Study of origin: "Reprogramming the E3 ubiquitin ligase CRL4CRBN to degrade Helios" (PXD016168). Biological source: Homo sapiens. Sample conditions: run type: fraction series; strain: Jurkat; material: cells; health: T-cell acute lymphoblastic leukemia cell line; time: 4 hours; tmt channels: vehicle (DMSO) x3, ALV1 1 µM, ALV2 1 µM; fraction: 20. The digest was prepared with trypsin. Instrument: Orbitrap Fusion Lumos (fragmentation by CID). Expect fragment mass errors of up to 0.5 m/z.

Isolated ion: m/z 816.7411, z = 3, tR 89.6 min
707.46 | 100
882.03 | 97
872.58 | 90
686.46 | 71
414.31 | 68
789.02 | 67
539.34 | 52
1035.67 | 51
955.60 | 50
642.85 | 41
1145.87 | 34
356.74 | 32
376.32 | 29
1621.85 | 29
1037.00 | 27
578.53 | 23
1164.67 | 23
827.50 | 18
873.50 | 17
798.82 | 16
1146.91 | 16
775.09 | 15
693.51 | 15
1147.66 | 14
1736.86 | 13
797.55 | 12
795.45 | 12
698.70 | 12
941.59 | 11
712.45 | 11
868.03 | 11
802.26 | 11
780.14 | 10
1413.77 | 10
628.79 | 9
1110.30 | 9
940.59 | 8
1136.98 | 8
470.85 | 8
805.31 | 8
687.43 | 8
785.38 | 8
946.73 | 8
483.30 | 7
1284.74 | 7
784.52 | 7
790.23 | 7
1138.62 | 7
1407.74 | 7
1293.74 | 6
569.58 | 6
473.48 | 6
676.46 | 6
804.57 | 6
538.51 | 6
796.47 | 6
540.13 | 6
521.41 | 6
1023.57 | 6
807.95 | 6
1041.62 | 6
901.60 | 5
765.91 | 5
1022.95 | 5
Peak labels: 376.32 is y(1); 539.34 is y(2); 686.46 is y(3); 872.58 is y(5); 1035.67 is y(6); 1164.67 is y(7); 1293.74 is y(8); 1407.74 is y(9); 1621.85 is y(11); 1736.86 is y(12); 712.45 is b(4); 356.74 is b(4)^2; 827.50 is b(5); 414.31 is b(5)^2; 940.59 is b(6); 470.85 is b(6)^2; 1041.62 is b(7); 578.53 is b(8)^2; 1284.74 is b(9); 642.85 is b(9)^2; 1413.77 is b(10); 707.46 is b(10)^2; 789.02 is b(11)^2; 882.03 is b(13)^2; 955.60 is b(14)^2; 1037.00 is b(15)^2; 797.55 is y(4)-18; 1147.66 is y(7)-17; 1022.95 is y(15)-18^2; 483.30 is b(2)-17; 1138.62 is b(8)-17; 780.14 is b(11)-18^2; 946.73 is b(14)-18^2; 698.70 is b(10)-18^2 or b(10)-17^2; 687.43 is y(3) M+1; 873.50 is y(5) M+1
Candidate: (tmt)-RNPDDITNEEYGEFYK(tmt) - 0.99
Modifications: a TMT 6/10/11-plex tag on the N-terminus and a TMT 6/10/11-plex tag on K16 | Molecular formula: C103[13C]8H164N24[15N]2O36 | Share of listed intensity explained: 80% | Cleavages seen: 11 of 15 | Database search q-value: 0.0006 | Protein: Heat shock protein HSP 90-alpha (HSP90AA1, P07900) | Organism: Homo sapiens | Measured neutral mass: 2447.201 Da | Stretches of unproven order: R1-D4, G12-E13